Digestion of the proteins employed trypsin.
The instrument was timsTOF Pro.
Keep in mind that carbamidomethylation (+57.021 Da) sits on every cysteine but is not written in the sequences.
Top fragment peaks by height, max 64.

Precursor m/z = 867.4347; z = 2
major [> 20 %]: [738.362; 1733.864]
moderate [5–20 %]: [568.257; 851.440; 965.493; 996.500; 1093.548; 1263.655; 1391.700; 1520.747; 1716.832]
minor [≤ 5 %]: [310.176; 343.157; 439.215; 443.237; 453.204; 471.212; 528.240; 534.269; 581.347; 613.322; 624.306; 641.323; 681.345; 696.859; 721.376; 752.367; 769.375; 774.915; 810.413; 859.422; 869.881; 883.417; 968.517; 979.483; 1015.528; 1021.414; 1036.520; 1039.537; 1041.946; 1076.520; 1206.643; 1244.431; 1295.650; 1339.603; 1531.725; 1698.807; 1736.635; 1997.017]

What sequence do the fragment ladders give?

Precursor m/z 867.4347 at 2+ works out to 1732.855 Da neutral mass.

Start at 19.018 (water plus a proton) and follow the y series from the C-terminus:
y2 310.176: +291.158 = a gap consistent with K + Y
y3 439.215: +129.039 = E
y4 568.257: +129.042 = E
y5 681.345: +113.088 = L/I
y6 738.362: +57.017 = G
y7 851.440: +113.078 = L/I
y8 965.493: +114.053 = N
y9 1093.548: +128.055 = Q
y10 1206.643: +113.095 = L/I
y11 1263.655: +57.012 = G
y12 1391.700: +128.045 = Q
y13 1520.747: +129.047 = E
From: last y ion; to: whole peptide (MH+); difference: 213.12 = a gap consistent with G + R, or N + V

With a proton (1.007) as the starting point, the b ladder from the N-terminus reads:
b 343.157: +342.150 = a gap that this step does not resolve
b 471.212: +128.055 = Q
b 528.240: +57.028 = G
b 641.323: +113.083 = L/I
b 769.375: +128.052 = Q
b 883.417: +114.042 = N
b 996.500: +113.083 = L/I
b 1295.650: +299.150 = a gap consistent with L/I + W
MH+ minus water minus the last b ion: 420.20 = a gap that this step does not resolve

Sequence with mass gaps: {213.12}EQGLQNLGLEE{291.158}. L stands for leucine or isoleucine, which have the same mass.

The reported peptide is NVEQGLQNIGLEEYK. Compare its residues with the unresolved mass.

NV weighs 213.111, for the gap of 213.12.
YK weighs 291.158, for the gap of 291.158.
Whole peptide: calculated 1732.863 Da, measured 1732.855.

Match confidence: 0.99
Marked peaks:
prec	1733.864
y6	738.362
y13	1520.747
y12	1391.700
y11	1263.655
y9	1093.548
y8	965.493
b9	996.500
y7	851.440
y4	568.257
b7	769.375
b4	471.212
b8	883.417
b5	528.240
b6	641.323
y9-NH3	1076.520
b6-NH3	624.306
b7-NH3	752.367
y5	681.345
y3	439.215
y2	310.176
b12	1295.650
b3	343.157
b10-NH3	1036.520
y10	1206.643
a6	613.322
b9-NH3	979.483
b4-H2O	453.204
y14++	810.413